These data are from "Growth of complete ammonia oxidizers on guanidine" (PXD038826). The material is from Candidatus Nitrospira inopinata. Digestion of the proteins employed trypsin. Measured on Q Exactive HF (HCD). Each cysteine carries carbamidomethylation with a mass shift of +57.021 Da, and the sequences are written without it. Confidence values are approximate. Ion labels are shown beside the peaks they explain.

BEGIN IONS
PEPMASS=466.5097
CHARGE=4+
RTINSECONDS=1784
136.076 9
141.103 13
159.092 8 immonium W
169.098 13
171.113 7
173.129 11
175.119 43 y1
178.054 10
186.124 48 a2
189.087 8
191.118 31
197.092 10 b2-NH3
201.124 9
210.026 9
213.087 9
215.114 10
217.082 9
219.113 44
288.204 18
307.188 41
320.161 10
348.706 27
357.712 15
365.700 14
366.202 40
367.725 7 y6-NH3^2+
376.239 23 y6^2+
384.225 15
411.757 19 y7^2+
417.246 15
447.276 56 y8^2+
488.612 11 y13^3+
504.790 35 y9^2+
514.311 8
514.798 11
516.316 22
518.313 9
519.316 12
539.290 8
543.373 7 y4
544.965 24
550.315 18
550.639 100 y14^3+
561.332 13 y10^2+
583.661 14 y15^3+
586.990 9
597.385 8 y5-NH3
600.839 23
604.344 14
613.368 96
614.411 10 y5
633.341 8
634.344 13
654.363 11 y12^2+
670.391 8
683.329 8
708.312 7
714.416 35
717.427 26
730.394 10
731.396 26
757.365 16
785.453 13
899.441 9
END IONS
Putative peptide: NVWRADLDAAHAIVRR
Conf.: confident, 99%
Other possibilities: n/a
Mods: none
Formula: C81H131N29O22
Calculated mass: 1862.0023 Da
Precursor mass error: +3.9 ppm
Cleavages seen: 12 of 15
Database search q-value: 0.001
Measured neutral mass: 1862.010 Da